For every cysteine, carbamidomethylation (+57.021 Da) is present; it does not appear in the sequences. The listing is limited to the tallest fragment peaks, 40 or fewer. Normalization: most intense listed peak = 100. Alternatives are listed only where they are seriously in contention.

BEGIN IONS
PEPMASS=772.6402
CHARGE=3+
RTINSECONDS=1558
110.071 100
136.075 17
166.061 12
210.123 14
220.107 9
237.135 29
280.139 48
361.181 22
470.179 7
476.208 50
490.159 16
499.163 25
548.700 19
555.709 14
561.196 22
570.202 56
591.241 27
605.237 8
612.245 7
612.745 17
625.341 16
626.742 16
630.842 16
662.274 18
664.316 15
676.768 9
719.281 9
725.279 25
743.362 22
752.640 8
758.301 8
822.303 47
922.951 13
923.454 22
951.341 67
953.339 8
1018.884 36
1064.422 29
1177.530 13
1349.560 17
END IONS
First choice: (+43.01)-VHTECCHGDLLECADDRAD, 99%
Theoretical neutral mass: 2314.9001 Da | Precursor error: -0.6 ppm | From protein: Albumin (ALB, P02768) | Position in protein: 265-283 | Protein's organism: Homo sapiens | Stretches of unproven order: T3-H7, G8-D9, R17-D19
Fragment ions:
mz,ion
361.181,y3
476.208,y4
591.241,y5
662.274,y6
822.303,y7
951.341,y8
1064.422,y9
1349.560,y12
1018.884,y17++
725.279,y18+++
280.139,b2
570.202,b9++
626.742,b10++
561.196,b9-H2O++
110.071,imm H

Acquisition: The specimen is from Homo sapiens. Recorded for this sample: material: urine; clinical group: healthy; extract: protein fraction (ultrafiltration retentate, digested); fraction: fraction 6; method: LC-MS/MS, Q Exactive. Precursor fragmentation: HCD.